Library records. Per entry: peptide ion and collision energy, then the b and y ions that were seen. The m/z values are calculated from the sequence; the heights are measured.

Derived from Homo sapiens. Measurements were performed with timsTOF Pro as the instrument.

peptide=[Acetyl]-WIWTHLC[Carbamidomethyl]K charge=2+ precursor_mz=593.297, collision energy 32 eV
add_peak(229.097, 37) b1
add_peak(307.143, 46) y2
add_peak(420.228, 28) y3
add_peak(766.367, 100) b5
add_peak(879.451, 77) b6
add_peak(1039.482, 19) b7

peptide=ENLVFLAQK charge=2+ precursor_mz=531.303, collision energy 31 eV
add_peak(346.208, 71) y3
add_peak(456.245, 10) b4
add_peak(459.293, 82) y4
add_peak(606.361, 49) y5
add_peak(705.429, 100) y6
add_peak(716.398, 50) b6
add_peak(818.513, 40) y7
add_peak(932.556, 71) y8

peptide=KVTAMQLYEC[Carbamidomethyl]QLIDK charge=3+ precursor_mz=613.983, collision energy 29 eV
add_peak(330.181, 100) b6++
add_peak(400.255, 74) b4
add_peak(488.308, 62) y4
add_peak(531.296, 76) b5
add_peak(534.755, 83) y8++
add_peak(616.366, 28) y5
add_peak(659.354, 64) b6
add_peak(733.363, 73) b12++
add_peak(772.439, 75) b7
add_peak(776.397, 60) y6
add_peak(905.440, 50) y7
add_peak(1068.503, 41) y8
add_peak(1181.587, 48) y9
add_peak(1352.634, 25) b11

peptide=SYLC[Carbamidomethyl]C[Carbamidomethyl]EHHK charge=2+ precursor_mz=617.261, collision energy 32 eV
add_peak(284.172, 19) y2
add_peak(524.217, 100) b4
add_peak(710.304, 60) y5
add_peak(870.335, 42) y6
add_peak(950.349, 23) b7
add_peak(983.419, 77) y7
add_peak(1087.408, 17) b8

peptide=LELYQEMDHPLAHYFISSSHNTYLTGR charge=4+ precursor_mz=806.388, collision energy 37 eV
add_peak(243.134, 60) b2
add_peak(356.218, 29) b3
add_peak(446.272, 59) y4
add_peak(519.281, 32) b4
add_peak(609.336, 100) y5
add_peak(611.794, 71) y11++
add_peak(647.340, 63) b5
add_peak(710.383, 37) y6
add_peak(741.870, 42) y13++
add_peak(823.402, 38) y14++
add_peak(824.426, 32) y7
add_peak(870.906, 17) b14++
add_peak(891.932, 54) y15++
add_peak(907.423, 28) b7
add_peak(927.450, 62) y16++
add_peak(961.485, 59) y8
add_peak(983.992, 56) y17++
add_peak(1032.519, 43) y18++
add_peak(1048.517, 43) y9
add_peak(1131.530, 44) b19++
add_peak(1158.561, 59) y20++
add_peak(1159.509, 47) b9
add_peak(1222.581, 47) y11

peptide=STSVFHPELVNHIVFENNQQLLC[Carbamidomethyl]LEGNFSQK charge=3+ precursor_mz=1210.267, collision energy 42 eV
add_peak(659.315, 51) b6
add_peak(680.336, 43) y6
add_peak(809.379, 23) y7
add_peak(975.989, 58) b17++
add_peak(1195.578, 79) y10
add_peak(1211.605, 85) b11
add_peak(1217.611, 75) b21++
add_peak(1266.619, 100) y21++

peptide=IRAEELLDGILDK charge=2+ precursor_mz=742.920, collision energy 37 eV
add_peak(262.140, 55) y2
add_peak(375.224, 100) y3
add_peak(470.272, 72) b4
add_peak(545.329, 31) y5
add_peak(599.315, 65) b5
add_peak(660.356, 70) y6
add_peak(712.399, 29) b6
add_peak(773.440, 42) y7
add_peak(825.483, 64) b7
add_peak(940.510, 53) b8
add_peak(997.531, 33) b9
add_peak(1110.615, 17) b10
add_peak(1215.647, 45) y11
add_peak(1223.699, 63) b11
add_peak(1338.726, 43) b12

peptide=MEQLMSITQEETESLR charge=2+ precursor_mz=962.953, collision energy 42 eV
add_peak(375.235, 27) y3
add_peak(389.149, 100) b3
add_peak(502.233, 72) b4
add_peak(504.278, 80) y4
add_peak(605.325, 57) y5
add_peak(633.273, 30) b5
add_peak(720.305, 39) b6
add_peak(734.368, 38) y6
add_peak(833.390, 56) b7
add_peak(863.411, 44) y7
add_peak(934.437, 17) b8
add_peak(991.469, 21) y8
add_peak(1092.517, 36) y9
add_peak(1205.601, 48) y10
add_peak(1292.633, 49) y11
add_peak(1423.673, 15) y12
add_peak(1536.757, 21) y13

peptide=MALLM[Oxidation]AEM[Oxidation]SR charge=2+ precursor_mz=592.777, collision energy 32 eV
add_peak(538.229, 69) y4
add_peak(576.288, 33) b5
add_peak(609.266, 98) y5
add_peak(756.302, 100) y6
add_peak(869.386, 58) y7
add_peak(982.470, 35) y8
add_peak(1053.507, 31) y9

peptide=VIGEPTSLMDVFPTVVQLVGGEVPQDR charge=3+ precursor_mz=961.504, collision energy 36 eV
add_peak(399.224, 59) b4
add_peak(515.257, 48) y4
add_peak(599.315, 49) y11++
add_peak(614.326, 35) y5
add_peak(743.368, 44) y6
add_peak(797.433, 59) y15++
add_peak(797.440, 93) b8
add_peak(800.390, 37) y7
add_peak(857.411, 17) y8
add_peak(928.481, 22) b9
add_peak(956.480, 100) y9
add_peak(1043.508, 17) b10
add_peak(1069.564, 37) y10
add_peak(1142.576, 40) b11
add_peak(1197.622, 32) y11
add_peak(1289.645, 36) b12

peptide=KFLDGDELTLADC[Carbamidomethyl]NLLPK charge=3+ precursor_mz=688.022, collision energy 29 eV
add_peak(244.166, 43) y2
add_peak(504.282, 30) b4
add_peak(510.256, 100) b9++
add_peak(522.281, 78) y9++
add_peak(744.407, 90) y6
add_peak(853.409, 73) b15++
add_peak(859.434, 61) y7
add_peak(909.951, 72) b16++
add_peak(918.457, 72) b8
add_peak(930.471, 68) y8
add_peak(1019.504, 43) b9
add_peak(1043.555, 13) y9
add_peak(1132.589, 38) b10
add_peak(1144.603, 43) y10

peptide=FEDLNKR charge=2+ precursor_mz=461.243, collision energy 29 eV
add_peak(277.118, 8) b2
add_peak(303.214, 9) y2
add_peak(392.145, 12) b3
add_peak(417.257, 13) y3
add_peak(505.229, 8) b4
add_peak(530.341, 51) y4
add_peak(619.272, 4) b5
add_peak(645.368, 100) y5
add_peak(774.410, 46) y6

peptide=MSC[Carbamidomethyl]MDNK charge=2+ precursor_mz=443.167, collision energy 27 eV
add_peak(261.156, 34) y2
add_peak(376.183, 46) y3
add_peak(379.110, 33) b3
add_peak(507.223, 93) y4
add_peak(625.178, 29) b5
add_peak(667.254, 100) y5
add_peak(754.286, 98) y6

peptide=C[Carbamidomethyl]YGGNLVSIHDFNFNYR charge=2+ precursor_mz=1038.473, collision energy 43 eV
add_peak(552.187, 89) b5
add_peak(599.294, 66) y4
add_peak(665.271, 76) b6
add_peak(713.337, 100) y5
add_peak(851.372, 49) b8
add_peak(975.432, 54) y7
add_peak(1112.491, 65) y8
add_peak(1216.542, 75) b11
add_peak(1312.607, 40) y10